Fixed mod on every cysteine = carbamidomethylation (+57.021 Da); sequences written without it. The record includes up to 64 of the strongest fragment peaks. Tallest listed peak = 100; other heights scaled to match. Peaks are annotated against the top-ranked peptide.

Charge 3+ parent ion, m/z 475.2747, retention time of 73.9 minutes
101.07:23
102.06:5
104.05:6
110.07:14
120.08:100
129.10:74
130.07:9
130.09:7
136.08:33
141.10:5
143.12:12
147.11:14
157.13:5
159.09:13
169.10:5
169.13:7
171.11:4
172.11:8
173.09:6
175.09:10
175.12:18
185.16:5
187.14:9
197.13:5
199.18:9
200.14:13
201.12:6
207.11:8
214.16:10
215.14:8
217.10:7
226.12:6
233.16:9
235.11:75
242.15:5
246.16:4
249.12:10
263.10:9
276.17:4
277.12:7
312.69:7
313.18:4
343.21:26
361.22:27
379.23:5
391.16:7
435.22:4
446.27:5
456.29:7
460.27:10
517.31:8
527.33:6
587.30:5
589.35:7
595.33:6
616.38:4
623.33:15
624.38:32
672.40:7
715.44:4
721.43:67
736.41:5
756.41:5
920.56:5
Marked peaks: 175.12 [y1 +R], 246.16 [y2 +A], 343.21 [y3 +P], 172.11 [y3^2+], 456.29 [y4 +I], 527.33 [y5 +A], 624.38 [y6 +P], 312.69 [y6^2+], 721.43 [y7 +P], 361.22 [y7^2+], 920.56 [y9 +AK], 263.10 [b2 +DF], 391.16 [b3 +Q], 235.11 [a2], 141.10 [PA-CO internal], 169.10 [PA internal], 200.14 [AK internal], 214.16 [QL-CO internal], 242.15 [QL internal], 313.18 [QLA internal], 379.23 [PPAI internal], 101.07 [immonium Q], 120.08 [immonium F]
Peptide call: DFQLAKPPAIPAR (very strong, 99%)
Modified residues: none; Elemental formula: C66H106N18O17; Calculated monoisotopic mass: 1422.7983 Da; Precursor error: +2.8 ppm; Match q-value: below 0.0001

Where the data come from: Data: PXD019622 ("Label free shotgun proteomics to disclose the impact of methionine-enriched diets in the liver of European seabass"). The biological source of the sample is Dicentrarchus labrax. Experimental condition: material: liver; time: 85 days of feeding. Peptides were generated by digestion with trypsin. MS instrument: Q Exactive.